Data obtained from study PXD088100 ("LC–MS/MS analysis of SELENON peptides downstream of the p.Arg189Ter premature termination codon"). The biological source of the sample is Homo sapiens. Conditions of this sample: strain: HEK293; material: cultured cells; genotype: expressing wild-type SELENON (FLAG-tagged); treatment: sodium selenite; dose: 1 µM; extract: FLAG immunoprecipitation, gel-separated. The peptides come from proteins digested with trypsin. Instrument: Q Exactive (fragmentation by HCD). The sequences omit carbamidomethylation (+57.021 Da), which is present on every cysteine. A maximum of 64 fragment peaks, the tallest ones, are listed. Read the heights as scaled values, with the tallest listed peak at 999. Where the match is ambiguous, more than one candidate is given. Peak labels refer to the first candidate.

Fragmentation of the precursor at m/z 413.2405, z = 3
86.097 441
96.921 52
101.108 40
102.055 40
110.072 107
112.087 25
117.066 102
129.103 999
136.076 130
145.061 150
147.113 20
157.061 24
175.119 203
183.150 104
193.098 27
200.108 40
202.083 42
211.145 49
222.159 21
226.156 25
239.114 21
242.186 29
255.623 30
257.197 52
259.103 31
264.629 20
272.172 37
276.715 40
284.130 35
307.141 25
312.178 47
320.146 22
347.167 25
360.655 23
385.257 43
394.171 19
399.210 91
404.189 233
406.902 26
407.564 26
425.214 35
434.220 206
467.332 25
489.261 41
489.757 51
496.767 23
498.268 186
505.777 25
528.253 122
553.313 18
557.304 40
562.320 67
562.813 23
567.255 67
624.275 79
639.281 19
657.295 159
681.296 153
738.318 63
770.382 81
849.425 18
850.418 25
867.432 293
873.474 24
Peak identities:
* 86.097 = immonium L/I
* 101.108 = a1
* 110.072 = immonium H
* 112.087 = immonium R-NH3
* 175.119 = y1
* 211.145 = b2-NH3
* 272.172 = y2
* 385.257 = y3
* 407.564 = precursor-NH3+++
* 425.214 = internal VHTS
* 496.767 = y9-H2O++
* 505.777 = y9++
* 553.313 = b5
* 557.304 = y5
* 873.474 = y8
Top hit: KVHTSKGDLPR - 0.90
Precursor mass error: +4.7 ppm
Explained intensity: 21%
Bonds covered: 7 of 10
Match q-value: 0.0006
Protein: Lamina-associated polypeptide 2, isoform alpha (TMPO, P42166)
Measured neutral mass: 1236.700 Da
Apparently also in the isolation window: LKKPLEESHR/3 at m/z 412.91, with b2 242.186, y2 312.178, y3 399.210, b4 467.332, y4 528.253, y5 657.295, y6 770.382, y7 867.432